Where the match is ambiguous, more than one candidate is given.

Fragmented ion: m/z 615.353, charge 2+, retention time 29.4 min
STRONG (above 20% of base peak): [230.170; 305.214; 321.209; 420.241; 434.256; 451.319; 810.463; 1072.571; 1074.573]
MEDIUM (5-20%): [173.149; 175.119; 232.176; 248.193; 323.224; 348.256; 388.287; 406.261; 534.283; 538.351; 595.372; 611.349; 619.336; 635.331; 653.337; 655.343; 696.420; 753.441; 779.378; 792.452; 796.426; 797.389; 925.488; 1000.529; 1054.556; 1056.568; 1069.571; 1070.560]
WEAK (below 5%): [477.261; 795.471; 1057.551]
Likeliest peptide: [TMTpro]-N[Deamidated]GGTGSK[TMTpro] [very strong]
Mods: a TMTpro tag on the N-terminus, deamidation on N1 and a TMTpro tag on K7
Formula: C39[13C]14H90N10[15N]4O18
Matched intensity: 41%
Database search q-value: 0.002
Protein: Dr1-associated corepressor (Drap1, Q9D6N5)
Observed mass: 1228.691 Da
Peak assignments:
m/z 420.241: b1
m/z 810.463: y6
m/z 305.214: cleaved tag
m/z 451.319: y1
m/z 595.372: y3
m/z 538.351: y2
m/z 534.283: b3
m/z 753.441: y5
m/z 792.452: y6-H2O
m/z 635.331: b4
m/z 696.420: y4
m/z 779.378: b6
m/z 477.261: b2

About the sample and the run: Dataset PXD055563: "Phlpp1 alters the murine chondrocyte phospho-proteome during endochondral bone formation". The biological material was derived from Mus musculus. The sample: material: chondrocytes; extract: total protein (unenriched); fraction: 11. The proteins had been digested by trypsin. The instrument used was Orbitrap Fusion Lumos.